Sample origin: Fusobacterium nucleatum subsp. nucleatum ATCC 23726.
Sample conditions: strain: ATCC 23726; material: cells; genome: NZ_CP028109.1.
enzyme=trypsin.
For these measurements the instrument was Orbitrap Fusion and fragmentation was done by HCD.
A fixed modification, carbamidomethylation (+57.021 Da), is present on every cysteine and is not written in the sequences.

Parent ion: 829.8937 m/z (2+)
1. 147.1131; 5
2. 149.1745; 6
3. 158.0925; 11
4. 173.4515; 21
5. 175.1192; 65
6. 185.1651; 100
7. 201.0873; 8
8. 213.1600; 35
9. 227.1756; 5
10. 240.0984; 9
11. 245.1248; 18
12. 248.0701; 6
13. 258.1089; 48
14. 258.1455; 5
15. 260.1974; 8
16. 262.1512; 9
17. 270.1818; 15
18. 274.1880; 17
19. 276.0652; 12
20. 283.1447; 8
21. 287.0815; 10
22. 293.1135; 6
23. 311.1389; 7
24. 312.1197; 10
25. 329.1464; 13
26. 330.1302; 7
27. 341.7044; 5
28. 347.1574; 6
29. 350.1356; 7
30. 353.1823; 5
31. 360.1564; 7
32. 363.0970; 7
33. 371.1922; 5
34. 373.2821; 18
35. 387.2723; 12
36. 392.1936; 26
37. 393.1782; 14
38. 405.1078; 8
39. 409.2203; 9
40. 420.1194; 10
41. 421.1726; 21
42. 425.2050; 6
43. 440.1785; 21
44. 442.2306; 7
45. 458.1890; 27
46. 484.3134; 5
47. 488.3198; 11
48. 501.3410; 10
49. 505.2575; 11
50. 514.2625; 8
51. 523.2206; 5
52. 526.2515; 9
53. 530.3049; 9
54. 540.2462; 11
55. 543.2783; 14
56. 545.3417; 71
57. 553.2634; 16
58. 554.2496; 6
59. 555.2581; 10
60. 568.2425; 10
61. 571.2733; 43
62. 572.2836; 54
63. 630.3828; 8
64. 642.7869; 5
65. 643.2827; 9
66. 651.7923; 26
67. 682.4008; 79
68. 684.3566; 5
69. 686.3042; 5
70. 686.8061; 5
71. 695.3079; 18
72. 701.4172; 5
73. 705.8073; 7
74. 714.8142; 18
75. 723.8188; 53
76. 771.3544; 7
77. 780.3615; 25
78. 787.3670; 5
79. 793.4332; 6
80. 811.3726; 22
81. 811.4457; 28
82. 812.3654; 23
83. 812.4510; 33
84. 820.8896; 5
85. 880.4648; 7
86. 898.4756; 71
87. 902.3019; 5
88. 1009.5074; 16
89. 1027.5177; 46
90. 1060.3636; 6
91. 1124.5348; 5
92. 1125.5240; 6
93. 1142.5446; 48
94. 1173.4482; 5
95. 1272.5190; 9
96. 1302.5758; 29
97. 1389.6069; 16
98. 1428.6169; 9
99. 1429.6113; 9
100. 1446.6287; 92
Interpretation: VIGSCDESEHGTIVR - 99%
Modified residues: only the fixed ones
Calculated monoisotopic mass: 1657.7730 Da
Share of listed intensity explained: 60%
Backbone bonds with an ion: 14 of 14
Source protein: DNA gyrase subunit B (gyrB, D5RE78)
Location: 157-171
Neutral mass: 1657.773 Da
Order not fixed by the main ion series: none
Fragment assignments:
y1-NH3	158.0925
y1	175.1192
a2	185.1651
b2	213.1600
internal-SC	248.0701
internal-IGS	258.1455
b3	270.1818
y2	274.1880
internal-CD	276.0652
internal-SCD	363.0970
y3	387.2723
internal-CDE	405.1078
internal-HGTI	409.2203
internal-GSCD	420.1194
y4	488.3198
y9-H2O 2+	505.2575
y9 2+	514.2625
y5	545.3417
y11-H2O 2+	642.7869
y11-NH3 2+	643.2827
y11 2+	651.7923
y6	682.4008
y12-H2O 2+	686.3042
y12-H2O 2+ iso1	686.8061
y12 2+	695.3079
y13-H2O 2+	714.8142
y13 2+	723.8188
y14-H2O 2+	771.3544
y14 2+	780.3615
y7-H2O	793.4332
y7	811.4457
prec-H2O 2+	820.8896
y8-H2O	880.4648
y8	898.4756
y9-H2O	1009.5074
y9	1027.5177
y10-H2O	1124.5348
y10-NH3	1125.5240
y10	1142.5446
b12	1272.5190
y11	1302.5758
y12	1389.6069
y13-H2O	1428.6169
y13-NH3	1429.6113
y13	1446.6287